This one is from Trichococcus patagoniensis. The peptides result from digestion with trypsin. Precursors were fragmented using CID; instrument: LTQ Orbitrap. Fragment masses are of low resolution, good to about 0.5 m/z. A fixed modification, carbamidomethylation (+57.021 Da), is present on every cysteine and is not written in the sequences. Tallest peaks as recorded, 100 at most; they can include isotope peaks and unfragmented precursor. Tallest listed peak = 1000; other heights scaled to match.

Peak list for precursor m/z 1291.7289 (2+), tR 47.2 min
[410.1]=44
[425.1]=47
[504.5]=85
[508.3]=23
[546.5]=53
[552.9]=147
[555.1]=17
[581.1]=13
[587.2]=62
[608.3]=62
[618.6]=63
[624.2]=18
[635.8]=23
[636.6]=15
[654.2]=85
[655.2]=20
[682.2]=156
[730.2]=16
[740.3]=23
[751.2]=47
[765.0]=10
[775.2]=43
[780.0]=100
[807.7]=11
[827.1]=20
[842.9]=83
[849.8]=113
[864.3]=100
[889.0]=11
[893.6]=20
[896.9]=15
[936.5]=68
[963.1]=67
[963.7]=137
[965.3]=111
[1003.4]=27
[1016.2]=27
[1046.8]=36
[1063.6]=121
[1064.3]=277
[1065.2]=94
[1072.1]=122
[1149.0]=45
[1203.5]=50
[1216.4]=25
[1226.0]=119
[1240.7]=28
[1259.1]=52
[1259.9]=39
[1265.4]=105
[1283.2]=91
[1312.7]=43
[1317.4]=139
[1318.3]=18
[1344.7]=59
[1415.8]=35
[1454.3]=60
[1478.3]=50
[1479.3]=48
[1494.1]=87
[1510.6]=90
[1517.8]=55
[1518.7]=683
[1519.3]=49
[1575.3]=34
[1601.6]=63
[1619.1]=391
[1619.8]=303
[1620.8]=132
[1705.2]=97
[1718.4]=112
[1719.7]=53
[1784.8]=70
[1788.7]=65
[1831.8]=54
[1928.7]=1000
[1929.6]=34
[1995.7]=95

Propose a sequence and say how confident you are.
VAIVGITPIVTPGVGVTDLSM[+15.9949]EELR
Confidence: probable, 90%
Lower-ranked matches: none close

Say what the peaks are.
1928.7 = y18 | 1518.7 = y14 | 1619.8 = y15 | 1064.3 = b11 | 552.9 = b6 | 1317.4 = b14 | 1620.8 = y15 M+1 | 1072.1 = y20^2 | 1718.4 = y16 | 965.3 = y18^2 | 1265.4 = y11 | 780.0 = y6 | 864.3 = b9 | 1065.2 = b11 M+1 | 654.2 = b7 | 1784.8 = b19-H2O | 1601.6 = y15-H2O | 1831.8 = y17 | 751.2 = b8 | 1929.6 = y18 M+1 | 655.2 = b7 M+1 | 1318.3 = b14 M+1

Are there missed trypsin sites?
The peptide contains none.

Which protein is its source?
Phosphate-binding protein (C8U37_106148, A0A2T5IMM3), residues 102 to 126.

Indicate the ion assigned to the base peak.
It is y18 at m/z 1928.7: the last 18 residues (PIVTPGVGVTDLSMEELR), charge 1+.